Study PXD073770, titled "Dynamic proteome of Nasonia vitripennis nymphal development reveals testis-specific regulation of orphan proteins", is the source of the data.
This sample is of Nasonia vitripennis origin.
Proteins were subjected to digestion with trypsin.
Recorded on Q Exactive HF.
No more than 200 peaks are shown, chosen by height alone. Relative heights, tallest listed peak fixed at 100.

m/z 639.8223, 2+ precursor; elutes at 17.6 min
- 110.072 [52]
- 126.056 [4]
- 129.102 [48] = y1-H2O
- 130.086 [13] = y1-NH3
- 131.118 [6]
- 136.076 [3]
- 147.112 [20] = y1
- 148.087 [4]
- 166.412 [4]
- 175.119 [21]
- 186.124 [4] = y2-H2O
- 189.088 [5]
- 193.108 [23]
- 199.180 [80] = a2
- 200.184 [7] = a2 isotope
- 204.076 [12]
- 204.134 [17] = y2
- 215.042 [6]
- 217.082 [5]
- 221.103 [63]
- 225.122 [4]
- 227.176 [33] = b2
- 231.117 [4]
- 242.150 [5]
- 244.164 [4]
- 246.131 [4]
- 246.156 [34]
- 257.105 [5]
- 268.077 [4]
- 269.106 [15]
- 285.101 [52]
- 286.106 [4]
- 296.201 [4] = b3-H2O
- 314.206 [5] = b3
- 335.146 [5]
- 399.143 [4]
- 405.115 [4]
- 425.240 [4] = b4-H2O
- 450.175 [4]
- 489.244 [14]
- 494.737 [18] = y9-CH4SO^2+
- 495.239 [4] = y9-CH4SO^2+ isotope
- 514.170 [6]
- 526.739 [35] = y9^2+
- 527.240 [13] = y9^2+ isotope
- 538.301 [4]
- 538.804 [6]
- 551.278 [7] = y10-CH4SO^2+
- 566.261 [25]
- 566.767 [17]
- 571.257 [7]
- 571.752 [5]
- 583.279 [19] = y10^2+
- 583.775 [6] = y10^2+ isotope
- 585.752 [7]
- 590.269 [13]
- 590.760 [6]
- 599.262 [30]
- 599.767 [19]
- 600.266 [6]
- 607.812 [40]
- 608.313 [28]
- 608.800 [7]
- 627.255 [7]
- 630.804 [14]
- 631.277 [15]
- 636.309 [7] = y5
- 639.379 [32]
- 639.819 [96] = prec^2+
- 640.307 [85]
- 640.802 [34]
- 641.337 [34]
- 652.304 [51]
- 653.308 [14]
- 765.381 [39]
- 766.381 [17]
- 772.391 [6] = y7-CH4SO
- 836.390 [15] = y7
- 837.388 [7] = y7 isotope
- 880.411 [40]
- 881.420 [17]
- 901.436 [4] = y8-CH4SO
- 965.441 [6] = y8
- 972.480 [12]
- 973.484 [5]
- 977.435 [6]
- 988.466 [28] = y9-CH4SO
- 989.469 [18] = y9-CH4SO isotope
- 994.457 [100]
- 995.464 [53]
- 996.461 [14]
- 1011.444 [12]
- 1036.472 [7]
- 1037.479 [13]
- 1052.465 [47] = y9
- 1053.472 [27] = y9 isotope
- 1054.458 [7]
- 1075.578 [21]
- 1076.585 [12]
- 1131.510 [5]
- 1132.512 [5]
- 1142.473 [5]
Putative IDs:
1. LLSEAEM(+15.99)REGK (confidence 99%)
Precursor mass error: +1.2 ppm
Cleavages seen: 7 of 10
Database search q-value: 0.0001
Protein: Cuticle protein 6 (A0A7M7HEC3)
Protein positions: 109-119
Observed mass: 1277.630 Da
Residues the ladder does not order: A5-E6, M7-E9
Probably co-isolated: M(+15.99)HNDIYNEAR (2+, m/z 639.78): y1 175.119, y2 246.156, b2 285.101, b3 399.143, y4 489.244, b4 514.170, b5 627.255, y5 652.304, y7 880.411, y8 994.457, y9 1131.510